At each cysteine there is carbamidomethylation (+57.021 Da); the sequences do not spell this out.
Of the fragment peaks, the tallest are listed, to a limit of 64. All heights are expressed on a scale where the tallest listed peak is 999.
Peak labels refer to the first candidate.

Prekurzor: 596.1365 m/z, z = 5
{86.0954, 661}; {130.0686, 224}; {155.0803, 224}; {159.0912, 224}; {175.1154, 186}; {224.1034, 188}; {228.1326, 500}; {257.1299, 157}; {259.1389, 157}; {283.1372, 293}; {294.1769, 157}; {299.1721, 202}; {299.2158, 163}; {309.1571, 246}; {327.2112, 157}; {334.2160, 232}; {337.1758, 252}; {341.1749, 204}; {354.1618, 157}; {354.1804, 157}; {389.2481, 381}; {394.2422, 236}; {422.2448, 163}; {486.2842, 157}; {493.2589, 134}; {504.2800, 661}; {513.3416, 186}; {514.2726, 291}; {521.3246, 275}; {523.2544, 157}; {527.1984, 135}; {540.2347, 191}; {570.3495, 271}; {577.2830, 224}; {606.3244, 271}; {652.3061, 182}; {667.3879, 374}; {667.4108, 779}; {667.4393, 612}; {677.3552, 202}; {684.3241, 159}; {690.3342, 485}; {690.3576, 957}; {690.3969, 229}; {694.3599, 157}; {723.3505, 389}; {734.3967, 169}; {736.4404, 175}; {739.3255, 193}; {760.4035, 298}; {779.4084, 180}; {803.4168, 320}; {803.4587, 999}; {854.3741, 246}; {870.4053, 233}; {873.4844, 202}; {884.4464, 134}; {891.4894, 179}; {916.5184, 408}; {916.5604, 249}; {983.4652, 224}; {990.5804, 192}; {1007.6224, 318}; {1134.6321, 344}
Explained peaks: 86.10 = imm(L/I); 155.08 = b_2; 299.17 = internal GIAG; 309.16 = internal PGPG; 334.22 = y_7^2; 513.34 = y_5; 606.32 = b_7; 667.41 = y_7; 677.36 = b_8; 760.40 = b_9-H2O; 873.48 = b_10-H2O; 891.49 = b_10; 990.58 = b_11; 1134.63 = b_13
Leading candidate: GPPPSGIATLVSGIAGGAIPGQAPGSVPGPGLVK
Estimated probability: 0.60
Runners-up: something else (0.40)

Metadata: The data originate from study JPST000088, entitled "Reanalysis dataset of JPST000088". The sample material stems from Homo sapiens. Proteins were cut into peptides with trypsin. Note that the instrument was TripleTOF 5600.